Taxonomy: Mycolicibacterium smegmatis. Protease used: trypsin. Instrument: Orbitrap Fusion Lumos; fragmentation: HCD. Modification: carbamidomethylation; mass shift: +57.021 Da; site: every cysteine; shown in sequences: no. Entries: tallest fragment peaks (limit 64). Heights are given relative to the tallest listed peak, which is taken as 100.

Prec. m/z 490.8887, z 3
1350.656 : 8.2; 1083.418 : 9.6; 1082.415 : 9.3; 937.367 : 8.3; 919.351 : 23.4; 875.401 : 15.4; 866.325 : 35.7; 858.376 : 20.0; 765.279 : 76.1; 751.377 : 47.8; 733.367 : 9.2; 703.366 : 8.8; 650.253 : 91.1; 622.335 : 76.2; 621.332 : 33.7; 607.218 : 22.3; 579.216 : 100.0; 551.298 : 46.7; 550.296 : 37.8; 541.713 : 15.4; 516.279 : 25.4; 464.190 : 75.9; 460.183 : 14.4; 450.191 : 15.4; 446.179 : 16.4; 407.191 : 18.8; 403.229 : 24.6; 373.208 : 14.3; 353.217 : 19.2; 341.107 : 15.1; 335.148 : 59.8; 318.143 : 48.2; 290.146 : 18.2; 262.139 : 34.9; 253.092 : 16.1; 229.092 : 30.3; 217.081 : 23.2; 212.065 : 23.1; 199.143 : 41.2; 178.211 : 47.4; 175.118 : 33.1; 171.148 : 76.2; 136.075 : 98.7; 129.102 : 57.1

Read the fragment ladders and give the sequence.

Since the precursor at m/z 490.8887 has charge 3+, its neutral mass is 1469.644 Da.

The y series goes from the C-terminus, and its starting value is water plus a proton (19.018):
y1 175.118: +156.100 = R
y2 335.148: +160.030 = C(+57.02)
y3 464.190: +129.042 = E
y4 579.216: +115.026 = D
y5 650.253: +71.037 = A
y6 765.279: +115.026 = D
y7 866.325: +101.046 = T
y8 937.367: +71.042 = A
How far from the last y ion to MH+? 533.28 = a gap, not read here

The steps fix [533.28 Da]ATDADECR, where a mass stands for residues that they leave open.

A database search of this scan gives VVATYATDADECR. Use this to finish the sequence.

Gap 533.28 -> VVATY (533.285)
Its calculated mass is 1469.646 Da, and the precursor gives 1469.644.

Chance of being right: 0.99
What each peak is:
  136.08 Y immonium
  171.15 a2
  175.12 y1
  199.14 b2
  217.08 int TD
  335.15 y2
  353.22 b4-H2O
  407.19 int ATYA
  446.18 y3-H2O
  460.18 y8-H2O^2
  464.19 y3
  516.28 b5-H2O
  541.71 y9-H2O^2
  579.22 y4
  650.25 y5
  765.28 y6
  866.33 y7
  919.35 y8-H2O
  937.37 y8
  1082.42 y9-H2O
  1083.42 y9-H2O isotope